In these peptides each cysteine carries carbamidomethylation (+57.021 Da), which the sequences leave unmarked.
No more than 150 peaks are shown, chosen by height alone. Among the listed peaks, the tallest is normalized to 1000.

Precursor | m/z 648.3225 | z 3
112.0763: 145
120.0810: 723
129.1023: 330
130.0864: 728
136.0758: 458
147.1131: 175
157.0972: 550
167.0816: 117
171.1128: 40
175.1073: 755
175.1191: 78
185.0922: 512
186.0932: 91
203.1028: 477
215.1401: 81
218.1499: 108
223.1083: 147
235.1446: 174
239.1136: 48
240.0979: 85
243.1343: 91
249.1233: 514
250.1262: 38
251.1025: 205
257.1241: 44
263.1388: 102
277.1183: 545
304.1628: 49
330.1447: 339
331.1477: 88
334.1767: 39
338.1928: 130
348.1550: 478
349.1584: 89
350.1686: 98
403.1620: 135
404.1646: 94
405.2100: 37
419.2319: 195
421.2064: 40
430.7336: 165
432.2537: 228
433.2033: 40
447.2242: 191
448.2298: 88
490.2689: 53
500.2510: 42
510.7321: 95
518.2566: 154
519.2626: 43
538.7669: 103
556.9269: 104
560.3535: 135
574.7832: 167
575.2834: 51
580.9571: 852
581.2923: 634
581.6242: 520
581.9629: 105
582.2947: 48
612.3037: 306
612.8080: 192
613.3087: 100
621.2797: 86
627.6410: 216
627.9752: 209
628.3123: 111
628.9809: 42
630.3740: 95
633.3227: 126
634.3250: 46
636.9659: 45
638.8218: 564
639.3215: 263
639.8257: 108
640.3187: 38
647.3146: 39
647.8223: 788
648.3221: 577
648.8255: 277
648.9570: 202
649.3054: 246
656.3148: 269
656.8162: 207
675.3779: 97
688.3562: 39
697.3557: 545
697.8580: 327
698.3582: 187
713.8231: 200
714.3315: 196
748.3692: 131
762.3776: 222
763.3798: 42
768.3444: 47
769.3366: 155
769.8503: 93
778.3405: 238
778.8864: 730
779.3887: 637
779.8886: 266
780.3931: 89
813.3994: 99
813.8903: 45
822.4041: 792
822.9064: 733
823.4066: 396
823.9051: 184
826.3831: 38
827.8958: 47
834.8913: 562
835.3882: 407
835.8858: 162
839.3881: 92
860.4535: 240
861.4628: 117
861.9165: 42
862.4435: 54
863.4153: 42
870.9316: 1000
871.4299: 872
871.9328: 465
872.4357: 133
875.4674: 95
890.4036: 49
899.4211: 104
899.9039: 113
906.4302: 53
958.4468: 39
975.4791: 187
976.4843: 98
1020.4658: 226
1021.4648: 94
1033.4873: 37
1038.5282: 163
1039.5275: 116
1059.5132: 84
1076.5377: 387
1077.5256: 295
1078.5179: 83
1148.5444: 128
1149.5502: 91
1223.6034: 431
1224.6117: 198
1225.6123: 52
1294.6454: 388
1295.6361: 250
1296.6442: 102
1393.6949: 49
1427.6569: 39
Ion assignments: y8+ 860.4535; y8++ 430.7336; y9+ +D 975.4791; y10+ +T 1076.5377; y10++ 538.7669; y11+ +F 1223.6034; y11++ 612.3037; y12+ +A 1294.6454; y13+ +V 1393.6949; y13++ 697.3557; y14++ +Y 778.8864; y15++ +S 822.4041; y16++ +P 870.9316; y16+++ 580.9571; b2+ +TT 203.1028; y9-NH3+ 958.4468; y10-NH3+ 1059.5132; y12-H2O++ 638.8218; y13-H2O++ 688.3562; y15-H2O++ 813.3994; y15-NH3++ 813.8903; y16-H2O++ 861.9165; b2-H2O+ 185.0922; a2+ 175.1073; precursor+++ 648.3221; int. VG-CO 129.1023; int. VG 157.0972; int. VA 171.1128; int. SY-CO 223.1083; int. YV-CO 235.1446; int. FT 249.1233; int. SY 251.1025; int. YV 263.1388; int. PSY-H2O 330.1447; int. YVA 334.1767; int. PSY 348.1550; int. VAFT 419.2319; int. PSYV 447.2242; imm. F 120.0810; imm. Y 136.0758; b2-H2O+ isotope 186.0932; int. FT isotope 250.1262; int. PSY-H2O isotope 331.1477; int. PSY isotope 349.1584; int. PSYV isotope 448.2298; y16+++ isotope 581.2923; y16+++ 2nd isotope 581.6242; y16+++ 3rd isotope 581.9629; y11++ isotope 612.8080; y11++ 2nd isotope 613.3087; y12-H2O++ isotope 639.3215; y12-H2O++ 2nd isotope 639.8257; y13++ isotope 697.8580; y13++ 2nd isotope 698.3582; y14++ isotope 779.3887; y14++ 2nd isotope 779.8886; y14++ 3rd isotope 780.3931; y15++ isotope 822.9064; y15++ 2nd isotope 823.4066; y15++ 3rd isotope 823.9051; y8+ isotope 861.4628; y16++ isotope 871.4299; y16++ 2nd isotope 871.9328; y16++ 3rd isotope 872.4357; y9+ isotope 976.4843; y11+ isotope 1224.6117; y11+ 2nd isotope 1225.6123
Assignment: TTPSYVAFTDTERLVGDA
Match probability: 90%
Modifications: none | Calculated monoisotopic mass: 1941.9320 Da | Error: +7.0 ppm | Explained intensity: 64% | Order not shown by the fragments: T11-A18

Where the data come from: Source organism: Homo sapiens. The spectra were recorded with HCD fragmentation.